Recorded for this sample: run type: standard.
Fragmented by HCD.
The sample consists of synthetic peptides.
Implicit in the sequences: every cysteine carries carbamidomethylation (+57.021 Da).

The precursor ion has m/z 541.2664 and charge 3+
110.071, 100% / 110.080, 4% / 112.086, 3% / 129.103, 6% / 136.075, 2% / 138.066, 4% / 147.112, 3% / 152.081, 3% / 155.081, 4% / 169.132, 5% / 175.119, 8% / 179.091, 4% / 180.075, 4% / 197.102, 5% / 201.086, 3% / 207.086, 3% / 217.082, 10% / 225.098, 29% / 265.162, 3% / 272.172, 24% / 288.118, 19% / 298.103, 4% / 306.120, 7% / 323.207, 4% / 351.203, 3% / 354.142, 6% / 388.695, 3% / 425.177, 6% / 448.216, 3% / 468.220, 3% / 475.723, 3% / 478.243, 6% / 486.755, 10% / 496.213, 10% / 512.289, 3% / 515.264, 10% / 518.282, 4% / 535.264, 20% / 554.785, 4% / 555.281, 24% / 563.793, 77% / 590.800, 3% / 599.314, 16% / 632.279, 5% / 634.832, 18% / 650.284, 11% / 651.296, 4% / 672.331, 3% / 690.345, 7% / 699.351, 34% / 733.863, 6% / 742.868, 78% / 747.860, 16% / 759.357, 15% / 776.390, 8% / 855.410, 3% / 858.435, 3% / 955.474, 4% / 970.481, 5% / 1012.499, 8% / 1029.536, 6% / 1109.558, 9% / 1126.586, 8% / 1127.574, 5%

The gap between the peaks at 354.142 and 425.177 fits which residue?
Spacing 71.035 -> alanine (A), residue mass 71.037.

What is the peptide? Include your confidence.
HSEAAPGPVSCTRPR
Assignment confidence: 99%

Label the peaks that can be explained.
immonium H = 110.071, immonium R-17 = 112.086, PG internal = 155.081, y1 = 175.119, a2 = 197.102, EA internal = 201.086, b2-18 = 207.086, SE internal = 217.082, b2 = 225.098, y4^2 = 265.162, y2 = 272.172, SEA internal = 288.118, PGPV internal = 351.203, b3 = 354.142, y6^2 = 388.695, b4 = 425.177, a5 = 468.220, y8-17^2 = 478.243, y8^2 = 486.755, b5 = 496.213, y4-17 = 512.289, y9^2 = 515.264, precursor-18^3 = 535.264, y10-18^2 = 554.785, y10-17^2 = 555.281, y10^2 = 563.793, y11-17^2 = 590.800, y11^2 = 599.314, b7-18 = 632.279, y12^2 = 634.832, b7 = 650.284, y5-17 = 672.331, y13-18^2 = 690.345, y13^2 = 699.351, y14-18^2 = 733.863, y14^2 = 742.868, y6-17 = 759.357, y6 = 776.390, y7-17 = 858.435, y8-17 = 955.474, y9-17 = 1012.499, y9 = 1029.536, y10-17 = 1109.558, y10 = 1126.586